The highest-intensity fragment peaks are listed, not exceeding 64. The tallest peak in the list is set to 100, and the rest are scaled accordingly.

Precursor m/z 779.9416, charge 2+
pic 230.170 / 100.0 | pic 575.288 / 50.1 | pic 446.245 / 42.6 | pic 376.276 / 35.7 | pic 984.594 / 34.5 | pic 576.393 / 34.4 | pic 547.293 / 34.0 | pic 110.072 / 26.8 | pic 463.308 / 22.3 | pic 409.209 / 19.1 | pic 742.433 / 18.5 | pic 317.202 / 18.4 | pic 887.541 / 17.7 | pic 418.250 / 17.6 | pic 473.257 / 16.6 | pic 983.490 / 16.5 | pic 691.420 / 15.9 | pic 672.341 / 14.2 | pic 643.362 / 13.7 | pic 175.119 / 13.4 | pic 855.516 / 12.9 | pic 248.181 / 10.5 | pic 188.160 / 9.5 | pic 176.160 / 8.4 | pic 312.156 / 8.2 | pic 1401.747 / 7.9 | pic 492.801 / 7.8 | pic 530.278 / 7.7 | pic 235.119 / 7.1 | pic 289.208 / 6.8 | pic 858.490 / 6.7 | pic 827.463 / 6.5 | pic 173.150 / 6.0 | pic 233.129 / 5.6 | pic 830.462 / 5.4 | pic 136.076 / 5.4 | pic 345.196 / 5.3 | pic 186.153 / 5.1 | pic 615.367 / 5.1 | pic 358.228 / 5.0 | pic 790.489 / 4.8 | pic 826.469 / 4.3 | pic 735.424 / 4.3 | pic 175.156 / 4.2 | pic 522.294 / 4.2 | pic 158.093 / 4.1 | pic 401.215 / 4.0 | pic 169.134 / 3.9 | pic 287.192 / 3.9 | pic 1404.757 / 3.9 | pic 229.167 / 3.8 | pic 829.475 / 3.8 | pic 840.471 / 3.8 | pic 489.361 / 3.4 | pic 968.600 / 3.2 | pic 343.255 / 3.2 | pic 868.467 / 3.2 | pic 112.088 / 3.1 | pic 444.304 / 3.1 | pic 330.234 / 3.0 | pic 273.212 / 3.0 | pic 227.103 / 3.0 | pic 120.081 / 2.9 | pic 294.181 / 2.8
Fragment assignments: 230.170 intact tag, 317.202 a1, 345.196 b1, 376.276 y1, 463.308 y2, 576.393 y3, 691.420 y4, 790.489 y5, 868.467 b6
Peptide candidates:
1. [TMT6plex]-DVPNNVDLSK[TMT6plex] (prob. 0.90)
Monoisotopic mass: 1557.8768 Da
Matched intensity: 30%
Backbone bonds with an ion: 6 of 9
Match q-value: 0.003
Order taken from the database: V2-N5

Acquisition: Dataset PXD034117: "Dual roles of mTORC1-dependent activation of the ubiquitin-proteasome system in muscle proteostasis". The sample derives from Mus musculus. Experimental condition: material: skeletal muscle. The digest was prepared with trypsin. Instrument = Q Exactive HF.